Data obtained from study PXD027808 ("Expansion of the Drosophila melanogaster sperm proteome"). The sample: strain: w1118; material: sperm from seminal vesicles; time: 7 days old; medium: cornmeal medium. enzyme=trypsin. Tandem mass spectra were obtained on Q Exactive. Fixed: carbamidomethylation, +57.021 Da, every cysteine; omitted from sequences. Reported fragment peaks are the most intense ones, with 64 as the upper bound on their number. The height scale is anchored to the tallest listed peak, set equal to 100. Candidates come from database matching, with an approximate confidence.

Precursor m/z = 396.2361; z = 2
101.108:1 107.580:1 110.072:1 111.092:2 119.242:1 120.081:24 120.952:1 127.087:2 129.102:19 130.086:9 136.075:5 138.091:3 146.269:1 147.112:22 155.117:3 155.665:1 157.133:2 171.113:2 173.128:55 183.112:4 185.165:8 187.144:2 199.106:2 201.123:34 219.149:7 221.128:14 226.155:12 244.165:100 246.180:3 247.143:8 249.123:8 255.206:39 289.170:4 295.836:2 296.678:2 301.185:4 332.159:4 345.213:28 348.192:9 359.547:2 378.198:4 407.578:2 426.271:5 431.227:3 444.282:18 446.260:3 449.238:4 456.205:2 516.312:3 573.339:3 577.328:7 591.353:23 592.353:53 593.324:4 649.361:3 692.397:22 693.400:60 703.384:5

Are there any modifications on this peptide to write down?
No, none to report.

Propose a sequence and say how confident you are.
VTFVTPK
Est. probability: 0.99

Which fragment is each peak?
147.112: y1+ +K; 244.165: y2+ +P; 345.213: y3+ +T; 444.282: y4+ +V; 591.353: y5+ +F; 692.397: y6+ +T; 201.123: b2+ +VT; 348.192: b3+ +F; 129.102: y1-H2O+; 130.086: y1-NH3+; 226.155: y2-H2O+; 426.271: y4-H2O+; 573.339: y5-H2O+; 183.112: b2-H2O+; 173.128: a2+; 171.113: int(TP-CO); 199.106: int(TP); 219.149: int(FV-CO); 221.128: int(TF-CO); 247.143: int(FV); 249.123: int(TF); 449.238: int(TFVT); 101.108: imm K; 120.081: imm F

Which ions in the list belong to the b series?
b2 and b3.

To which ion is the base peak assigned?
Peak m/z 244.165 -> y2+: the last 2 residues (PK), charge 1+.

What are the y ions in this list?
y1, y2, y3, y4, y5 and y6.